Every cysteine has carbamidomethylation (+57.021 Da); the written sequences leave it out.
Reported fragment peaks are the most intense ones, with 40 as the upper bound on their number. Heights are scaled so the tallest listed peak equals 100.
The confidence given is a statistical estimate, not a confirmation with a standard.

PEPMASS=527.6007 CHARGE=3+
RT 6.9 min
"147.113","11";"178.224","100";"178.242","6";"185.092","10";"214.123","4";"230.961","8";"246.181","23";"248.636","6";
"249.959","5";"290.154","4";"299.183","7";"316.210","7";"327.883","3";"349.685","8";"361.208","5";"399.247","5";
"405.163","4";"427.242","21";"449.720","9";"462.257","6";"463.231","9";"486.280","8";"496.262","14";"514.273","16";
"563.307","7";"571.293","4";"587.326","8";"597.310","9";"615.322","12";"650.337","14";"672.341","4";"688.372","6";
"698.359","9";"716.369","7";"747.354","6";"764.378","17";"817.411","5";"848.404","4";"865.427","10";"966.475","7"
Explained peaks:
| m/z | ion |
|---|---|
| 147.113 | y1 |
| 214.123 | b4^2 |
| 246.181 | y2 |
| 248.636 | b5-H2O^2 |
| 299.183 | b3 |
| 349.685 | b7-H2O^2 |
| 361.208 | y3 |
| 399.247 | a4 |
| 405.163 | internal-STTD |
| 427.242 | b4 |
| 462.257 | y4 |
| 486.280 | a5 |
| 496.262 | b5-H2O |
| 514.273 | b5 |
| 563.307 | y5 |
| 587.326 | a6 |
| 597.310 | b6-H2O |
| 615.322 | b6 |
| 650.337 | y6 |
| 688.372 | a7 |
| 698.359 | b7-H2O |
| 716.369 | b7 |
| 747.354 | y7-NH3 |
| 764.378 | y7 |
| 817.411 | b8 |
| 848.404 | y8-NH3 |
| 865.427 | y8 |
| 966.475 | y9 |
Best hit: RAAQSTTTNSTTDVK
Confidence in the match: 0.99
Modifications: none
Calculated monoisotopic mass: 1579.7802 Da
Precursor mass error: +0.1 ppm
Observed mass: 1579.780 Da
Stretches of unproven order: R1-A3

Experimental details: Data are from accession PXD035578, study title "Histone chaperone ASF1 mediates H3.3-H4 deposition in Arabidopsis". This sample is of Arabidopsis thaliana origin. Conditions of this sample: strain: Col-0; method: IP-MS, 140 min gradient, Orbitrap. Protein digestion was performed with trypsin. Fragmentation mode: HCD.